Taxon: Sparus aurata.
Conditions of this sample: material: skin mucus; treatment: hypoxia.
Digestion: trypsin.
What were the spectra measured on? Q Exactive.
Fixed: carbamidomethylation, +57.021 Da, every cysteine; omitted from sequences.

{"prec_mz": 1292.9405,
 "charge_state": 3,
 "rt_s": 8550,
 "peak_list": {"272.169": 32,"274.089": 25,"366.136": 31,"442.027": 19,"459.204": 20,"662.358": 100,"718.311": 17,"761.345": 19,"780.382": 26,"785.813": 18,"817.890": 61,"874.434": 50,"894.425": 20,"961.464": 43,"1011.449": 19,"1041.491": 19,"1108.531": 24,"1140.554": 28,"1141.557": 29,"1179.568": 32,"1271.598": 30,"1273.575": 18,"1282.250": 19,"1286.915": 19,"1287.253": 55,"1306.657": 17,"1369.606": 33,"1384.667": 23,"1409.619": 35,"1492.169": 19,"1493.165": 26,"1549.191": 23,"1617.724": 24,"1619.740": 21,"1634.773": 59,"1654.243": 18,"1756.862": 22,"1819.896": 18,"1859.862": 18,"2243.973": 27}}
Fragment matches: 272.17: y_2, 459.20: b_4, 662.36: y_6, 780.38: b_7, 817.89: y_15++, 874.43: y_8, 894.43: b_8, 961.46: y_9, 1011.45: y_18++, 1041.49: b_9, 1108.53: y_10, 1140.55: b_10, 1141.56: b_10 isotope, 1179.57: y_11, 1271.60: b_11, 1286.92: precursor-H2O+++, 1287.25: precursor-NH3+++, 1409.62: y_13, 1492.17: y_26++, 1493.17: b_26-H2O++, 1549.19: y_27++, 1617.72: y_28++, 1634.77: y_15
Candidates, best first:
#1 EISELAHNFVMINLEDEEEPKDDAFSPDGGYIPR | confident, 99%
Modified residues: none; Elemental formula: C170H254N42O60S; Theoretical neutral mass: 3875.7836 Da; Precursor mass error: +4.1 ppm; Share of listed intensity explained: 69%; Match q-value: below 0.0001; Species: Sparus aurata; Observed mass: 3875.800 Da; Residues the ladder does not order: E1-E4, L5-A6, I12-D16, P20-K21, P27-D28, G29-I32, P33-R34